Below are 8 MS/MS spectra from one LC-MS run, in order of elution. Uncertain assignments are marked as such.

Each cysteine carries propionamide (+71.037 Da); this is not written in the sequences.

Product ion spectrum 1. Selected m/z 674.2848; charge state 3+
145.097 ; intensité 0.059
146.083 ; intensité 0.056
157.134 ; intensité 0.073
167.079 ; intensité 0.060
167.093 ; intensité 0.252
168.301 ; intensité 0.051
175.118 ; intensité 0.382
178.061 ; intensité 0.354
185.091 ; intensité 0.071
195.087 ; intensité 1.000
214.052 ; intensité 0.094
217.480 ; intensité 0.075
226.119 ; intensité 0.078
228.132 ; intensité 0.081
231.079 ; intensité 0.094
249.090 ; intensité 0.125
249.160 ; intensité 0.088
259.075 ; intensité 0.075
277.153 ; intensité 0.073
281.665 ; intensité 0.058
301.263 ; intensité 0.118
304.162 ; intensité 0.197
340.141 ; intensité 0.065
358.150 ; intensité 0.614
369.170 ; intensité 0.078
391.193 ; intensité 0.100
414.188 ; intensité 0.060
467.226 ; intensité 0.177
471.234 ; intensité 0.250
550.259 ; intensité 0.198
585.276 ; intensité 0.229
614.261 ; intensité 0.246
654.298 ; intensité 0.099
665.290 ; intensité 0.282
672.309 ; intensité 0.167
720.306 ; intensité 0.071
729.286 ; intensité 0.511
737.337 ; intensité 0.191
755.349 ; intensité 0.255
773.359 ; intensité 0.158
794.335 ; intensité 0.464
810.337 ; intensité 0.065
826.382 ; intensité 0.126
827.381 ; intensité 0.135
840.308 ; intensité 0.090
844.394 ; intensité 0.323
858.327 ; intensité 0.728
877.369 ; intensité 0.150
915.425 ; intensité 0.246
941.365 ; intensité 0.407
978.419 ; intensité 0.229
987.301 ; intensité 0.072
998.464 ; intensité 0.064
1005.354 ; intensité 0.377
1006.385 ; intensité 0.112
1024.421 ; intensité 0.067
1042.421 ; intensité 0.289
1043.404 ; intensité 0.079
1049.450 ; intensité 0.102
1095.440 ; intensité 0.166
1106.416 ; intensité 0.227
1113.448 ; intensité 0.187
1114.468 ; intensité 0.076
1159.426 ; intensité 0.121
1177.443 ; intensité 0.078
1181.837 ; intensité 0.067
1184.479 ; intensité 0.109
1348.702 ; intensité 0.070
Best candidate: GHYLNSTAATMEDM(+31.99)YER
Conf.: 60%
Alternatives: GHYLNSTAATM(+31.99)EDMYER - 25%
Ions assigned (top candidate):
- a2, 167.093
- y1, 175.118
- b2, 195.087
- int(LN), 228.132
- int(YL-CO), 249.160
- int(YL), 277.153
- y2, 304.162
- b3-H2O, 340.141
- b3, 358.150
- b8-NH3^2+, 414.188
- y3, 467.226
- b4, 471.234
- b5, 585.276
- b6-H2O, 654.298
- b6, 672.309
- b7-H2O, 755.349
- b7, 773.359
- b8-H2O, 826.382
- b8-NH3, 827.381
- b8, 844.394
- b9, 915.425
- b10-H2O, 998.464
- y7, 1005.354
- y8, 1106.416
- y9-H2O, 1159.426
- y9, 1177.443

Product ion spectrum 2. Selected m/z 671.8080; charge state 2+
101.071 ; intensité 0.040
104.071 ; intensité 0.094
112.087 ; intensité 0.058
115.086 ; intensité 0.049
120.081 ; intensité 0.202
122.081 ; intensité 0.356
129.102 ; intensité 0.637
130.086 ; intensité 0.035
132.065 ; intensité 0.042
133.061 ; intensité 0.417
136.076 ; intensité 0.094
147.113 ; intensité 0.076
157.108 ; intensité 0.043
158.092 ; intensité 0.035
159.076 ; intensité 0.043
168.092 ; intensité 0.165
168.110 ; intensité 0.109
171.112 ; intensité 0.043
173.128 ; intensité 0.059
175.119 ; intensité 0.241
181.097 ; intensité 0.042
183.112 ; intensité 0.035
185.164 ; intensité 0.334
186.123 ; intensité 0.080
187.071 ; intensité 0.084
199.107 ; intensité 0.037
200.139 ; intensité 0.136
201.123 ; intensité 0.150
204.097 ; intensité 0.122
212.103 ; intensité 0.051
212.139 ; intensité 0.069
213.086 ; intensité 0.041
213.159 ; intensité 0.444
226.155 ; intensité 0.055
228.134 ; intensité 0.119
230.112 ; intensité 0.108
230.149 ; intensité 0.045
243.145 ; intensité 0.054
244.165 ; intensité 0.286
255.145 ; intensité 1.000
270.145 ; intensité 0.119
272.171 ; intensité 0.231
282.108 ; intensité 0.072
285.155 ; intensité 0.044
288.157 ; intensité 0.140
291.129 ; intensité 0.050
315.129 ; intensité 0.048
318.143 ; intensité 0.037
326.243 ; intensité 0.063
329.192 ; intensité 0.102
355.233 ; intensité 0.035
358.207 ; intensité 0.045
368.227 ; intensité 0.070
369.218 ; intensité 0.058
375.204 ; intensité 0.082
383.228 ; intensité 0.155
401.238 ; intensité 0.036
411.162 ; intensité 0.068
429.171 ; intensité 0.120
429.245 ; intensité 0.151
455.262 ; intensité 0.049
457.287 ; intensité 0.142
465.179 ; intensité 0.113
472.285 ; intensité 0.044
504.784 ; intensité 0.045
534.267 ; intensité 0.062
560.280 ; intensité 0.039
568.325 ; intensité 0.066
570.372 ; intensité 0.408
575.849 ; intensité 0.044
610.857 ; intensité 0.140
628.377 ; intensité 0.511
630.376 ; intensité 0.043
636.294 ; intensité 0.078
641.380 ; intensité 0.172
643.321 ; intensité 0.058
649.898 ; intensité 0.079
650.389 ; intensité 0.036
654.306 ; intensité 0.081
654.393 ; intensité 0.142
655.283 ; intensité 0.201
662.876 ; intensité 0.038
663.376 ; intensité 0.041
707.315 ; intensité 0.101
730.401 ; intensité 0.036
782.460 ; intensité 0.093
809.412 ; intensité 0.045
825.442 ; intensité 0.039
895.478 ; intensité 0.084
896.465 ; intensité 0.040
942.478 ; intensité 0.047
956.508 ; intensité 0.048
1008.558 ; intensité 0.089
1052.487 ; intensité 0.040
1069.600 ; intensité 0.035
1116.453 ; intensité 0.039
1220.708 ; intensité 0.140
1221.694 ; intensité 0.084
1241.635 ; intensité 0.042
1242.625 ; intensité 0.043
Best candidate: GGKPGYM(+15.99)PTFSAN
Conf.: 55%
Ions assigned:
- imm. F, 120.081
- y1, 133.061
- imm. Y, 136.076
- y2-NH3, 187.071
- y2, 204.097
- b3, 243.145
- y3, 291.129
- b6, 560.280
- y6, 636.294
- b7-CH4SO, 643.321
- b7, 707.315
- b10, 1052.487

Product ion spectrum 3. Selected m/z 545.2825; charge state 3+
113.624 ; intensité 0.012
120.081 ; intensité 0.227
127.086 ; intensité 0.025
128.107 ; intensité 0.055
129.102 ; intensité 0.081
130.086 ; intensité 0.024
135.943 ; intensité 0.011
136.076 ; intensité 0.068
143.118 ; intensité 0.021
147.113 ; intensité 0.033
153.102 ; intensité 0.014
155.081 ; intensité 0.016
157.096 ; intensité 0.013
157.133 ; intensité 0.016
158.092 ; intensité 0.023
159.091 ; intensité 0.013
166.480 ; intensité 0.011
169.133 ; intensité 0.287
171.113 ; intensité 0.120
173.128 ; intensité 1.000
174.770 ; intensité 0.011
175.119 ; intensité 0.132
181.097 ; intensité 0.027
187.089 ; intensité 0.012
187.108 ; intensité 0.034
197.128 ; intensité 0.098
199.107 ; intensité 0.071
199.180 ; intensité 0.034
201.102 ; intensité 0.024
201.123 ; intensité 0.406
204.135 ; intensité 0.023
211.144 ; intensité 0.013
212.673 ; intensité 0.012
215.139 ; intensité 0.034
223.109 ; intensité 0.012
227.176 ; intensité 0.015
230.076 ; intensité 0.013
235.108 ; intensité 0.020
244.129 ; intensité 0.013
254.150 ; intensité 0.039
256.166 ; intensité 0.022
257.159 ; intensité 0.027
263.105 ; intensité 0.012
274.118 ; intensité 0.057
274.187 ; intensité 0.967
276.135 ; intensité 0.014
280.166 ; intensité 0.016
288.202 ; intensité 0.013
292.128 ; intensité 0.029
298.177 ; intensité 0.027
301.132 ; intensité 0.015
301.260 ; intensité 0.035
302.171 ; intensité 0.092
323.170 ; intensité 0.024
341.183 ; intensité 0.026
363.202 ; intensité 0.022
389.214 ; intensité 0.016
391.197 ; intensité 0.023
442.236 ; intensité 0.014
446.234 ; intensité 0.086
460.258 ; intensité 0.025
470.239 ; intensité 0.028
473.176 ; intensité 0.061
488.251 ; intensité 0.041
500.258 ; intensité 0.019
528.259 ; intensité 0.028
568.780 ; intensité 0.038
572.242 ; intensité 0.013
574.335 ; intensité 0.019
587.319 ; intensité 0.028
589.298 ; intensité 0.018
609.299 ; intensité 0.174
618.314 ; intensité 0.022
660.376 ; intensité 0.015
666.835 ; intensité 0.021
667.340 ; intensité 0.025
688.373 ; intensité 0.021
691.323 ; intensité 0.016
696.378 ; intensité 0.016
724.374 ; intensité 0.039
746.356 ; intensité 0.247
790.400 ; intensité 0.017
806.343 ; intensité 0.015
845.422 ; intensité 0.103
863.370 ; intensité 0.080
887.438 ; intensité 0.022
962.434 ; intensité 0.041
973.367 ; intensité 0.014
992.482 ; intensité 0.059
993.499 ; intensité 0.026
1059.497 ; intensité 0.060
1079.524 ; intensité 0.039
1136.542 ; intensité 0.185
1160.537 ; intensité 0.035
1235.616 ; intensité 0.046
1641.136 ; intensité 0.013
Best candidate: SITPVGSFVHYGN(+0.98)VR
Conf.: 99%
Ions assigned:
- imm. F, 120.081
- int(VG-CO), 129.102
- imm. Y, 136.076
- int(VG), 157.096
- y1-NH3, 158.092
- int(PV-CO), 169.133
- int(TP-CO), 171.113
- a2, 173.128
- y1, 175.119
- int(TP-H2O), 181.097
- int(PV), 197.128
- int(TP), 199.107
- b2, 201.123
- int(IT), 215.139
- int(SF), 235.108
- int(VGS), 244.129
- int(PVG), 254.150
- y2-NH3, 257.159
- int(GSF-H2O), 274.118
- y2, 274.187
- int(TPV-H2O), 280.166
- int(GSF), 292.128
- int(TPV), 298.177
- b3, 302.171
- int(PVGS), 341.183
- y3, 389.214
- int(VGSF), 391.197
- y4, 446.234
- int(HYGN(+0.98)), 473.176
- int(PVGSF), 488.251
- y10^2+, 568.780
- int(PVGSFV), 587.319
- y5, 609.299
- y11^2+, 618.314
- y12^2+, 666.835
- y12^2+ M+1, 667.340
- y6, 746.356
- y7, 845.422
- y8, 992.482
- y9, 1079.524
- y10, 1136.542
- y11, 1235.616

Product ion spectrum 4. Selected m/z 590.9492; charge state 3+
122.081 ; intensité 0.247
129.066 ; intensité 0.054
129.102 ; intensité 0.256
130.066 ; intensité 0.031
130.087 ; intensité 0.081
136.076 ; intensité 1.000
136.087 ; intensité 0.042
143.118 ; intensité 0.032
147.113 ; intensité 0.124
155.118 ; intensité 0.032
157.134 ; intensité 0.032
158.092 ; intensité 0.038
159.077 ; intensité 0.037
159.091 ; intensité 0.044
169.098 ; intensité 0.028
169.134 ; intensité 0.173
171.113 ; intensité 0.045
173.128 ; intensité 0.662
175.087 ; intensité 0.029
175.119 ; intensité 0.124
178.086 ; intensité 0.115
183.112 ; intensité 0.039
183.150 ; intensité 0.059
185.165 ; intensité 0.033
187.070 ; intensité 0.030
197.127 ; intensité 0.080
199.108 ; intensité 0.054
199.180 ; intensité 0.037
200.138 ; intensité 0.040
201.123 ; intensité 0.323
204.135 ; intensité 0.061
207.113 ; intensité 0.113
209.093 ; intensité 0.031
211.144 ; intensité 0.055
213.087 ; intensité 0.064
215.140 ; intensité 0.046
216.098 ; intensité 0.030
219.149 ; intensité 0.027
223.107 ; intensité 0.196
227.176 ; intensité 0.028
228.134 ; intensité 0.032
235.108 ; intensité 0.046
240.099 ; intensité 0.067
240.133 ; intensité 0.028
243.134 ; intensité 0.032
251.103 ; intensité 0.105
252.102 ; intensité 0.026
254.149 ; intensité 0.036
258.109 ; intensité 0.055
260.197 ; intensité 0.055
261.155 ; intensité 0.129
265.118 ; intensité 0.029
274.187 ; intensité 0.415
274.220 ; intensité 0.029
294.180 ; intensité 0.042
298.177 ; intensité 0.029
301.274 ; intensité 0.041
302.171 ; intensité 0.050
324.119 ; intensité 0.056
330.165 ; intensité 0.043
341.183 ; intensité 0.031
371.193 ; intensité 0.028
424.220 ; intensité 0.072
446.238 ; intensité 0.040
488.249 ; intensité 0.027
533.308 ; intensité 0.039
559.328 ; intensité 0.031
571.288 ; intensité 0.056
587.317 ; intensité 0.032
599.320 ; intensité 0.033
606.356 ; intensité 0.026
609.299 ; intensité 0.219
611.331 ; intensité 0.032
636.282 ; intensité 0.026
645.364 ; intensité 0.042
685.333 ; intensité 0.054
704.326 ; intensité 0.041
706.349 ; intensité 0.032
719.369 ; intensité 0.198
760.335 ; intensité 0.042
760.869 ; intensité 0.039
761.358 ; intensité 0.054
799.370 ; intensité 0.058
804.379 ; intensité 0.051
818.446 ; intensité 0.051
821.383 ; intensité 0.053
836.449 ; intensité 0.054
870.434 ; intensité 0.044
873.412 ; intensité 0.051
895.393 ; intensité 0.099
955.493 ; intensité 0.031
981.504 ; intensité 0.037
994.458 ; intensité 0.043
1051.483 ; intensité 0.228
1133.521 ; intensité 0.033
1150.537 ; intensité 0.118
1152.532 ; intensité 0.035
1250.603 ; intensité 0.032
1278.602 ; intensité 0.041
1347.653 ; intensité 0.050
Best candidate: no peptide assigned

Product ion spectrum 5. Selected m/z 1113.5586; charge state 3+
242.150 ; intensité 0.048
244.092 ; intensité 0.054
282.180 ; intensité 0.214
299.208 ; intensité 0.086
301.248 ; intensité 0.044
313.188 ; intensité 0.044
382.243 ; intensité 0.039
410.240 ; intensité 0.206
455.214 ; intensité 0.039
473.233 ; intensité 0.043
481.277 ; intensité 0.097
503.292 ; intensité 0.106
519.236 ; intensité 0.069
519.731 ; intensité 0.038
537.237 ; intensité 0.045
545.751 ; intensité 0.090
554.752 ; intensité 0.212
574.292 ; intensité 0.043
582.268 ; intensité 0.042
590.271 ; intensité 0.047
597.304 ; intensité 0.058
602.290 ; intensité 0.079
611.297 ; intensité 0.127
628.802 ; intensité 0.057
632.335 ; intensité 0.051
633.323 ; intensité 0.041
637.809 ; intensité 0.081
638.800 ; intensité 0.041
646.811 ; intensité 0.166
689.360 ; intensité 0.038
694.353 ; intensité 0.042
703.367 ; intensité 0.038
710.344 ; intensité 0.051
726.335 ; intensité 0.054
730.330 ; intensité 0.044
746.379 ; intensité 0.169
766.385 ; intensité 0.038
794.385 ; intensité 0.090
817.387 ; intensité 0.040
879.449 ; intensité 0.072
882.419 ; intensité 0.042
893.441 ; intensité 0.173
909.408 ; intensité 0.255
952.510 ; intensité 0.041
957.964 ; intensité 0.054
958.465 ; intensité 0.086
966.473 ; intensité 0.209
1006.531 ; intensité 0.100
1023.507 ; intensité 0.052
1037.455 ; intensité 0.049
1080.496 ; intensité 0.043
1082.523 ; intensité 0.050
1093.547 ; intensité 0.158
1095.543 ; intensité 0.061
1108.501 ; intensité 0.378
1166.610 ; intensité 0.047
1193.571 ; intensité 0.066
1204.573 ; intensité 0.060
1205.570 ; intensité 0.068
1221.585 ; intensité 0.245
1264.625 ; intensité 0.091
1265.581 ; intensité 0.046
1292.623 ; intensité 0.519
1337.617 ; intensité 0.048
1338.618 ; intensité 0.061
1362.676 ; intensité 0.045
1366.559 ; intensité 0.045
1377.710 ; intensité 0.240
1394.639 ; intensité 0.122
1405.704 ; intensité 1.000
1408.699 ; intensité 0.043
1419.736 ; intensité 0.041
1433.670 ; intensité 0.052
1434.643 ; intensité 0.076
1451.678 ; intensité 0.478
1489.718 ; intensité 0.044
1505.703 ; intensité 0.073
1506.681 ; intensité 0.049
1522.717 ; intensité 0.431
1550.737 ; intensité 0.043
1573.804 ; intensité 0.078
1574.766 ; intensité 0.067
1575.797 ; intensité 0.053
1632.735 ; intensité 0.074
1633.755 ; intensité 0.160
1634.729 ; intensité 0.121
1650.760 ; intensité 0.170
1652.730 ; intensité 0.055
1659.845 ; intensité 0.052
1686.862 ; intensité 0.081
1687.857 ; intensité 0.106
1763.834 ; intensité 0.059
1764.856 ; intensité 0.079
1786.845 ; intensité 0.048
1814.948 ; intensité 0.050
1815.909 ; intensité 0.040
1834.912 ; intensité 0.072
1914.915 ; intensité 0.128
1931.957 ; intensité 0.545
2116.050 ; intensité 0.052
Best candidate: GRGTTTGYDQAIALPALQAGGDESLFNENNKK as its M+2 isotope
Conf.: 99%
Ions assigned:
- int(LQ), 242.150
- int(DQ), 244.092
- int(ALP), 282.180
- int(QAI), 313.188
- int(PALQ), 410.240
- b9^2+, 455.214
- int(PALQA), 481.277
- y4, 503.292
- b10^2+, 519.236
- b11-H2O^2+, 545.751
- b11^2+, 554.752
- b6, 574.292
- b12-H2O^2+, 602.290
- b12^2+, 611.297
- y5, 632.335
- b13-H2O^2+, 637.809
- b13^2+, 646.811
- b14-H2O^2+, 694.353
- b14^2+, 703.367
- y13^2+, 726.335
- y6, 746.379
- a8, 766.385
- b8, 794.385
- y15-NH3^2+, 817.387
- y16^2+, 882.419
- y7, 893.441
- b9, 909.408
- y18-NH3^2+, 957.964
- y18-NH3^2+ M+1, 958.465
- y18^2+, 966.473
- y8, 1006.531
- b10, 1037.455
- y9, 1093.547
- b11, 1108.501
- b12-NH3, 1204.573
- y10-NH3, 1205.570
- b12, 1221.585
- a13, 1264.625
- b13, 1292.623
- y11, 1337.617
- y11 M+1, 1338.618
- a14, 1377.710
- y12, 1394.639
- b14, 1405.704
- b28-H2O^2+, 1408.699
- y13-H2O, 1433.670
- y13-NH3, 1434.643
- y13, 1451.678
- y14-NH3, 1505.703
- y14, 1522.717
- b16, 1573.804
- y15-H2O, 1632.735
- y15-NH3, 1633.755
- y15, 1650.760
- b17, 1686.862
- b17 M+1, 1687.857
- y16, 1763.834
- b18, 1814.948
- y17, 1834.912
- y18-NH3, 1914.915
- y18, 1931.957
- y20, 2116.050

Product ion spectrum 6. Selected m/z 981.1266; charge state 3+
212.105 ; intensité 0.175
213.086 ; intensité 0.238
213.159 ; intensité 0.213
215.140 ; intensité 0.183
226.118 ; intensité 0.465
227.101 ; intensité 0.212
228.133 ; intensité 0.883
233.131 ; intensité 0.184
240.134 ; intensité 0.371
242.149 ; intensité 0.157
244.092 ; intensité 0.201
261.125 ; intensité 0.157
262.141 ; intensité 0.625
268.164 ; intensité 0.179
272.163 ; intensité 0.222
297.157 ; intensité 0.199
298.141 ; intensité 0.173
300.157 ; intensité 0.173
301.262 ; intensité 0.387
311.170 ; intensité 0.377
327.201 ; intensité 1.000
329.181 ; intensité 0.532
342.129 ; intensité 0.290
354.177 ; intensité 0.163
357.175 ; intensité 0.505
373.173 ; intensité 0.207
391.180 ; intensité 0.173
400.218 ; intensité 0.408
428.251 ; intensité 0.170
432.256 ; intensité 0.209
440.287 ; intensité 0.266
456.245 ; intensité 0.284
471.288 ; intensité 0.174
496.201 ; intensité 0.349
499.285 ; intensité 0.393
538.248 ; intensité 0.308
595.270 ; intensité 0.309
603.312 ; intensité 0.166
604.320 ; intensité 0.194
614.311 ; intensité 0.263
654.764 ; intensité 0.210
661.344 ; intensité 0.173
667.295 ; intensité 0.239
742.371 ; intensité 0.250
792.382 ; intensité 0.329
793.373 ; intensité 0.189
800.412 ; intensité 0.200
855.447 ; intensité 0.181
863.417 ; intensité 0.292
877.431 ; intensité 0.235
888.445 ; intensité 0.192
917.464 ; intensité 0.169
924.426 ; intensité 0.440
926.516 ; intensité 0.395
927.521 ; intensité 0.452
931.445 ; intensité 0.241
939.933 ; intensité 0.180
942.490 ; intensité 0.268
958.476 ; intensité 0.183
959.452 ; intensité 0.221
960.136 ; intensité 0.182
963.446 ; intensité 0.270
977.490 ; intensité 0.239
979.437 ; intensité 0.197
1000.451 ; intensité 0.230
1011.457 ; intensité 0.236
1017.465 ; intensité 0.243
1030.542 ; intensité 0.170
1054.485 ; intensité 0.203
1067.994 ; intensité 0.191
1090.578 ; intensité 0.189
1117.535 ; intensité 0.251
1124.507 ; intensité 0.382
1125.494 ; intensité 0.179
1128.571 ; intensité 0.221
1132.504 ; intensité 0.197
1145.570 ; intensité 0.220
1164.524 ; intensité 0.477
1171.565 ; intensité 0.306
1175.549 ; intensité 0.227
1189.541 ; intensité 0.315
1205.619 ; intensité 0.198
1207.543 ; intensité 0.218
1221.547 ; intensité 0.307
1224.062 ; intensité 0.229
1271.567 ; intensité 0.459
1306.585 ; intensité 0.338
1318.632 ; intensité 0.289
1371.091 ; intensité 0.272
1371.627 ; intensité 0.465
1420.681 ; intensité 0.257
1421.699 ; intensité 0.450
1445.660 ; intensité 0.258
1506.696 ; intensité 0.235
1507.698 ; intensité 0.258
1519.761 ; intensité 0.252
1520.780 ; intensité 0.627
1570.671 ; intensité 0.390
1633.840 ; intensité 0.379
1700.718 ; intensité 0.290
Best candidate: AKEAVDGALSWLEGNQM(+15.99)AEKEEFEDK as its M+1 isotope
Conf.: 99%
Ions assigned:
- int(GAL), 242.149
- int(DGA), 244.092
- y2, 262.141
- int(EAV), 300.157
- b3-H2O, 311.170
- b3, 329.181
- int(DGAL), 357.175
- y3-H2O, 373.173
- y3, 391.180
- b4, 400.218
- int(KEAV), 428.251
- a5, 471.288
- b5, 499.285
- y4, 538.248
- b6, 614.311
- y5, 667.295
- b8, 742.371
- b9, 855.447
- y7, 924.426
- b10, 942.490
- parent-CH4SO^3+, 959.452
- b19-NH3^2+, 1000.451
- y9, 1124.507
- b11, 1128.571
- y21-CH4SO^2+, 1189.541
- y10-CH4SO, 1207.543
- y21^2+, 1221.547
- y10, 1271.567
- y23^2+, 1306.585
- y24^2+, 1371.091
- y13, 1570.671

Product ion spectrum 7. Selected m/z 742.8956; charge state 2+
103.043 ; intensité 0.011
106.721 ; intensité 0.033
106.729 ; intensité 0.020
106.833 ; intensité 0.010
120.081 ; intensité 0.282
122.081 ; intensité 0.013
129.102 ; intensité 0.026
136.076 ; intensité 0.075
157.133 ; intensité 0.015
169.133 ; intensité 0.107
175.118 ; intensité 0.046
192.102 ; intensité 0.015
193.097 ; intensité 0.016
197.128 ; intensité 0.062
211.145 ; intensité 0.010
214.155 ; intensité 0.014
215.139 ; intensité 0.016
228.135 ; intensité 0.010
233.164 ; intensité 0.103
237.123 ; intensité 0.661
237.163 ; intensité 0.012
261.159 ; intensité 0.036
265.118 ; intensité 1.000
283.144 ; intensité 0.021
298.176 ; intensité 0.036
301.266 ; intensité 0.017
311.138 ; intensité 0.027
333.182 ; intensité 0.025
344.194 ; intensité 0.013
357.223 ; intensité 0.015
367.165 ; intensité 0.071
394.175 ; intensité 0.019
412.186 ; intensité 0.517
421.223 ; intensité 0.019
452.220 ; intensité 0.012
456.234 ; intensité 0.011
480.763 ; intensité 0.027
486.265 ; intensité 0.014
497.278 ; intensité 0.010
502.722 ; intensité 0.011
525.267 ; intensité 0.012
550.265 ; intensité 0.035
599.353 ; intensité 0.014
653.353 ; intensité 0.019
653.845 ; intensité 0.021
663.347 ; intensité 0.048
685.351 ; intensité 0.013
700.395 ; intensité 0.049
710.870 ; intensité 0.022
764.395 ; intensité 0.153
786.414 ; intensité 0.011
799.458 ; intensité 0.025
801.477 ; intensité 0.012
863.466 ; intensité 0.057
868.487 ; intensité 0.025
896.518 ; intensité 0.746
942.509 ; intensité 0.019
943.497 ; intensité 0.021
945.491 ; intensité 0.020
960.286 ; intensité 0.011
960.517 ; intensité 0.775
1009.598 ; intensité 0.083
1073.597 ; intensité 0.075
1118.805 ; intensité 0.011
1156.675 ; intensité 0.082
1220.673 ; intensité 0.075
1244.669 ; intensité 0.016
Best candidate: no peptide assigned

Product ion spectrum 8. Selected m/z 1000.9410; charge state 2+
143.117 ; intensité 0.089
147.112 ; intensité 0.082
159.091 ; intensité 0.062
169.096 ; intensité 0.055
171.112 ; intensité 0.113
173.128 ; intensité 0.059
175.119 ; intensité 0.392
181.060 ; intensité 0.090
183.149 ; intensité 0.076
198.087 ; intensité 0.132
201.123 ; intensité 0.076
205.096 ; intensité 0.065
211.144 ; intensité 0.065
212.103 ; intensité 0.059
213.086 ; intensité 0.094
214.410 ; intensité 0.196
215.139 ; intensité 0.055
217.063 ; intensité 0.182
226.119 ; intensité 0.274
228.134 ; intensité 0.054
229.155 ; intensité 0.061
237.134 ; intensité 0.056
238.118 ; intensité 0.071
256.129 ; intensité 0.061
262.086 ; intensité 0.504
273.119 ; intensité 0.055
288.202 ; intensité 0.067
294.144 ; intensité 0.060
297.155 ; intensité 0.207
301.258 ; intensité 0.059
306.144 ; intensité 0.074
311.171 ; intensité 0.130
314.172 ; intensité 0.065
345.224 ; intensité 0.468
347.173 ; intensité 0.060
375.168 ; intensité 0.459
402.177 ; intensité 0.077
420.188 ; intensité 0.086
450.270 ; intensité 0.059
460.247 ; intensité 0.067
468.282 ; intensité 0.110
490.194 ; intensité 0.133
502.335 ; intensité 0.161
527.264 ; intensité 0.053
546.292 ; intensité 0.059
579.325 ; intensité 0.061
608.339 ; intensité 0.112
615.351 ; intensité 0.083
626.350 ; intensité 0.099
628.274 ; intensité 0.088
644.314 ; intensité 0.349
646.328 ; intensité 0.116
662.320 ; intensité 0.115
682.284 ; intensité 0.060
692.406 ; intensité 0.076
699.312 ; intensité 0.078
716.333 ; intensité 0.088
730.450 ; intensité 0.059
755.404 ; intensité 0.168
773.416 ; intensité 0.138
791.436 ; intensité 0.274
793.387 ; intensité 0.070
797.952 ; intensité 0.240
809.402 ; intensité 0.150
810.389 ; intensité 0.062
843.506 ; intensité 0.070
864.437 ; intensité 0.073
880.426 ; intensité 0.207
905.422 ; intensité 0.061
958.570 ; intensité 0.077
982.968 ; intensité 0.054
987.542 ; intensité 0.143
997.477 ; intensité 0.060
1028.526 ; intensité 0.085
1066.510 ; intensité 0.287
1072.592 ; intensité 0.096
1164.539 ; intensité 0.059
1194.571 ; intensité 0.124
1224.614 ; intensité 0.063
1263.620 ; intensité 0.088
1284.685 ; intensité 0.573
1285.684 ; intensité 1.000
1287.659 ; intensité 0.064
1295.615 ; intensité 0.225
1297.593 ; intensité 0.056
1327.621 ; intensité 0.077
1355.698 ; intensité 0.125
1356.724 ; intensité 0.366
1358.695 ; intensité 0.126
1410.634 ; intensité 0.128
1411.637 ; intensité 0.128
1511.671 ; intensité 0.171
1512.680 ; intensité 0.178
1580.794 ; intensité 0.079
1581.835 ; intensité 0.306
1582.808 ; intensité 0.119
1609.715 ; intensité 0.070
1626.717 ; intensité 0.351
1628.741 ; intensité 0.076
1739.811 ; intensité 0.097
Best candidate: M(+15.99)NIDTDTQWAFW(+15.99)DGLR
Conf.: 70%
Ions assigned:
- imm. W, 159.091
- y1, 175.119
- b2-CH4SO, 198.087
- b2, 262.086
- y2, 288.202
- b3-CH4SO, 311.171
- y3, 345.224
- a3, 347.173
- b3, 375.168
- y4, 460.247
- b4, 490.194
- y5-H2O, 644.314
- y5, 662.320
- y6, 809.402
- y7, 880.426
- y8, 1066.510
- y9, 1194.571
- y10, 1295.615
- y11, 1410.634
- y11 M+1, 1411.637
- y12, 1511.671
- y12 M+1, 1512.680
- y13-NH3, 1609.715
- y13, 1626.717
- y14, 1739.811

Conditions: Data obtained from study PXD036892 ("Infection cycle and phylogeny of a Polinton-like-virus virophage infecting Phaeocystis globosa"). Viral lysates: SDS lysis, SDS-PAGE and in-gel trypsin digestion, 60 min gradient. Cells: SDS lysis, bead beating and sonication, S-Trap in-solution trypsin digestion, 120 min gradient. Nano-LC-MS/MS on Q Exactive Plus or HF, positive mode, data-dependent HCD. The sample: method: Q Exactive HF. The sample was digested using trypsin. Fragmentation type: HCD.